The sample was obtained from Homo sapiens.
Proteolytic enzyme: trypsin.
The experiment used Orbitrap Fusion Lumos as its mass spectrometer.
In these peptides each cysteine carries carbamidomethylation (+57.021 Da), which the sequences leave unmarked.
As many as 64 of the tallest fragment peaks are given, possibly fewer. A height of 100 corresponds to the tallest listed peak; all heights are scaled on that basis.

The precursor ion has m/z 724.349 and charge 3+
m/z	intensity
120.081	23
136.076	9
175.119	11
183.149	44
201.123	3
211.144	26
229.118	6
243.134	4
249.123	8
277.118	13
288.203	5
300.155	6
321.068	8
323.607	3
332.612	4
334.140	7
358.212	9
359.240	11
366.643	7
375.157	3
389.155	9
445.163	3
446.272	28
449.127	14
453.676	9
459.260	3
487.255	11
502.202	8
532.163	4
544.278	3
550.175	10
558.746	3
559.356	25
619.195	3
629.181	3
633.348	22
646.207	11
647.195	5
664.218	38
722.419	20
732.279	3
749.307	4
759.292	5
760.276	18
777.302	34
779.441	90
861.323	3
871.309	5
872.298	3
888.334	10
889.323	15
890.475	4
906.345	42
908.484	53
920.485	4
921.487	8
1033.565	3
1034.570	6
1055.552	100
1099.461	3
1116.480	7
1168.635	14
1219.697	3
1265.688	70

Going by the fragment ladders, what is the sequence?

Precursor (3+) at m/z 724.349: neutral mass 2170.025 Da.

Stepping through the y ions from the C-terminus, beginning from water plus a proton (19.018):
y1 175.119: +156.101 = R
y2 288.203: +113.084 = L/I
y3 359.240: +71.037 = A
y4 446.272: +87.032 = S
y5 559.356: +113.084 = L/I
y6 722.419: +163.063 = Y
y7 779.441: +57.022 = G
y8 908.484: +129.043 = E
y9 1055.552: +147.068 = F
y10 1168.635: +113.083 = L/I
y11 1265.688: +97.053 = P
Between the last y ion and the whole peptide (MH+): 905.34 = unidentified residues

b series from the N-terminal end, starting value H+ (1.007):
b2 321.068: +320.061 = a mass that would fit C(+57.02) + C(+57.02)
b3 449.127: +128.059 = Q
b4 550.175: +101.048 = T
b5 664.218: +114.043 = N
b6 777.302: +113.084 = L/I
b7 906.345: +129.043 = E
b9 1116.480: +210.135 = perhaps L/I + P (order unknown)

The steps fix [320.061 Da]QTNLEPLFEGYLSALR, where a mass stands for residues that they leave open. I and L are not distinguished.

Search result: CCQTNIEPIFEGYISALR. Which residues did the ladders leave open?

Gap 320.061 -> C(cam)C(cam) (320.061)
Its calculated mass is 2170.019 Da, and the precursor gives 2170.025.

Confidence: 0.99
What each peak is: 120.081 = imm. F | 136.076 = imm. Y | 175.119 = y1 | 183.149 = internal PI-28 | 201.123 = internal IS | 211.144 = internal PI | 243.134 = internal IE | 249.123 = internal FE-28 | 277.118 = internal FE | 288.203 = y2 | 321.068 = b2 | 334.140 = internal FEG | 358.212 = internal PIF | 359.240 = y3 | 446.272 = y4 | 449.127 = b3 | 487.255 = internal EPIF | 532.163 = b4-18 | 544.278 = internal PIFEG | 550.175 = b4 | 559.356 = y5 | 633.348 = y11^2+ | 646.207 = b5-18 | 647.195 = b5-17 | 664.218 = b5 | 722.419 = y6 | 749.307 = a6 | 759.292 = b6-18 | 760.276 = b6-17 | 777.302 = b6 | 779.441 = y7 | 888.334 = b7-18 | 889.323 = b7-17 | 890.475 = y8-18 | 906.345 = b7 | 908.484 = y8 | 1055.552 = y9 | 1099.461 = b9-17 | 1116.480 = b9 | 1168.635 = y10 | 1265.688 = y11